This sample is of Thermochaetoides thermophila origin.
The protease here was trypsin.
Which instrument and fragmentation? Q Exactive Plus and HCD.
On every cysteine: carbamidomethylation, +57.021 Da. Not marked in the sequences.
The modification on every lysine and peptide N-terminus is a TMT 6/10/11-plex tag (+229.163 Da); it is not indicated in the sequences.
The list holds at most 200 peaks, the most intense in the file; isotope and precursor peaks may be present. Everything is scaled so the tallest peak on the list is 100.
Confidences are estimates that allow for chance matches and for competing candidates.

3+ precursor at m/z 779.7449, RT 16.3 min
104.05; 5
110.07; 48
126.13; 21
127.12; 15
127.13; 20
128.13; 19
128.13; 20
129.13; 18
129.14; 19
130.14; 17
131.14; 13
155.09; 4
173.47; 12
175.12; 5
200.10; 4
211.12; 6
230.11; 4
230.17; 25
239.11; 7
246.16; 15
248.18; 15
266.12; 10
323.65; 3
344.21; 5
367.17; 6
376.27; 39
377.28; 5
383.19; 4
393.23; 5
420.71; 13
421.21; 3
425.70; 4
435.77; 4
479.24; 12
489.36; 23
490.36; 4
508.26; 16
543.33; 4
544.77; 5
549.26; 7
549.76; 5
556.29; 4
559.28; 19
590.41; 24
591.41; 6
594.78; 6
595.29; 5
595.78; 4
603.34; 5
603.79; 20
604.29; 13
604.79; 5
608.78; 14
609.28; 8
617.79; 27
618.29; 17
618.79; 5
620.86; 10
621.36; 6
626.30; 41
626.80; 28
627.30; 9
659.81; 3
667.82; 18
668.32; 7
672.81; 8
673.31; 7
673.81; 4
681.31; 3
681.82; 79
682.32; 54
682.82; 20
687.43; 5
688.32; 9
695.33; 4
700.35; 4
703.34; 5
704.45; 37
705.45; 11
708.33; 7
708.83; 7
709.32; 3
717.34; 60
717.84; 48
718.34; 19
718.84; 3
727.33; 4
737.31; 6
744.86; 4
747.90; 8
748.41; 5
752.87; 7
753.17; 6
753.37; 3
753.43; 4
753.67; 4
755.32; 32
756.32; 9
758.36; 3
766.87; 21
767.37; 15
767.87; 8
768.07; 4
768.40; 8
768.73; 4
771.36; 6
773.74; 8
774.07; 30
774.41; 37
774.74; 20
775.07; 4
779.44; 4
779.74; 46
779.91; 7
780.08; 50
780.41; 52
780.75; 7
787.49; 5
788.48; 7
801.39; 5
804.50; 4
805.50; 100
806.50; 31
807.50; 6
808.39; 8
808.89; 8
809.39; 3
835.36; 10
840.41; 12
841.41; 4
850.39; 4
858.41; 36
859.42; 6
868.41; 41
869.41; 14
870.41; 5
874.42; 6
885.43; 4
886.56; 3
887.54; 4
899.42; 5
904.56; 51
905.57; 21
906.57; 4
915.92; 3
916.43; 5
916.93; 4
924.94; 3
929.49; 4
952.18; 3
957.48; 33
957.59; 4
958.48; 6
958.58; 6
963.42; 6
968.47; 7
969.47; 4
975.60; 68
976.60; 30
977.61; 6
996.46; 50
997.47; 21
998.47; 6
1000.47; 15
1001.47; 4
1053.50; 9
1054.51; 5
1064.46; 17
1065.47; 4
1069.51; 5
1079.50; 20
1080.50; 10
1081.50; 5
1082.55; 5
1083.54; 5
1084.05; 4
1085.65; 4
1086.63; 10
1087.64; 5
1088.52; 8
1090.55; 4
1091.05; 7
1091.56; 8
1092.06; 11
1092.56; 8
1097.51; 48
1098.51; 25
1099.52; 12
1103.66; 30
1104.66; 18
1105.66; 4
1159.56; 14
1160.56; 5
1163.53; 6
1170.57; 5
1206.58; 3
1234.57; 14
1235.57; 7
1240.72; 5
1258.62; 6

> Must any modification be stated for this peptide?
No.

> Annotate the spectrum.
  376.27 y_1
  489.36 y_2
  590.41 y_3
  704.45 y_4
  805.50 y_5
  904.56 y_6
  975.60 y_7
  1103.66 y_8
  1240.72 y_9
  620.86 y_9²⁺
  393.23 b_1
  508.26 b_2
  755.32 b_4
  868.41 b_5
  996.46 b_6
  1097.51 b_7
  1234.57 b_8
  617.79 b_8²⁺
  681.82 b_9²⁺
  717.34 b_10²⁺
  766.87 b_11²⁺
  874.42 b_13²⁺
  924.94 b_14²⁺
  687.43 y_4-NH3
  344.21 y_4-NH3²⁺
  787.49 y_5-H2O
  788.48 y_5-NH3
  886.56 y_6-H2O
  887.54 y_6-NH3
  957.59 y_7-H2O
  958.58 y_7-NH3
  1085.65 y_8-H2O
  1086.63 y_8-NH3
  543.33 y_8-H2O²⁺
  737.31 b_4-H2O
  850.39 b_5-H2O
  1079.50 b_7-H2O
  608.78 b_8-H2O²⁺
  672.81 b_9-H2O²⁺
  708.33 b_10-H2O²⁺
  708.83 b_10-NH3²⁺
  758.36 b_11-NH3²⁺
  808.39 b_12-H2O²⁺
  916.43 b_14-NH3²⁺
  727.33 a_4
  840.41 a_5
  968.47 a_6
  1206.58 a_8
  773.74 parent-H2O³⁺
  774.07 parent-NH3³⁺
  779.74 parent³⁺
  200.10 QA internal
  211.12 TH-CO internal
  230.11 QT internal
  239.11 TH internal
  266.12 HQ internal
  367.17 QTH internal
  110.07 Imm-H
  230.17 cleaved tag
  126.13 reporter ion
  127.12 reporter ion
  127.13 reporter ion
  128.13 reporter ion
  128.13 reporter ion
  129.13 reporter ion
  129.14 reporter ion
  130.14 reporter ion
  131.14 reporter ion
  377.28 y_1+i
  490.36 y_2+i
  591.41 y_3+i
  609.28 b_8-H2O²⁺+i
  618.29 b_8²⁺+i
  618.79 b_8²⁺+2i
  621.36 y_9²⁺+i
  682.32 b_9²⁺+i
  682.82 b_9²⁺+2i
  705.45 y_4+i
  709.32 b_10-NH3²⁺+i
  717.84 b_10²⁺+i
  718.34 b_10²⁺+2i
  718.84 b_10²⁺+3i
  756.32 b_4+i
  767.37 b_11²⁺+i
  767.87 b_11²⁺+2i
  774.41 parent-NH3³⁺+i
  774.74 parent-NH3³⁺+2i
  775.07 parent-NH3³⁺+3i
  780.08 parent³⁺+i
  780.41 parent³⁺+2i
  780.75 parent³⁺+3i
  806.50 y_5+i
  807.50 y_5+2i
  808.89 b_12-H2O²⁺+i
  809.39 b_12-H2O²⁺+2i
  841.41 a_5+i
  869.41 b_5+i
  870.41 b_5+2i
  905.57 y_6+i
  906.57 y_6+2i
  916.93 b_14-NH3²⁺+i
  969.47 a_6+i
  976.60 y_7+i
  977.61 y_7+2i
  997.47 b_6+i
  998.47 b_6+2i
  1080.50 b_7-H2O+i
  1081.50 b_7-H2O+2i
  1087.64 y_8-NH3+i
  1098.51 b_7+i
  1099.52 b_7+2i
  1104.66 y_8+i
  1105.66 y_8+2i
  1235.57 b_8+i

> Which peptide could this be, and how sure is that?
YDCSIQTHQAVTNTLK (0.99)

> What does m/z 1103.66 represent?
m/z: 1103.66 | Ion: y_8 | Description: the last 8 residues (QAVTNTLK), charge 1+

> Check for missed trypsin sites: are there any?
It has none.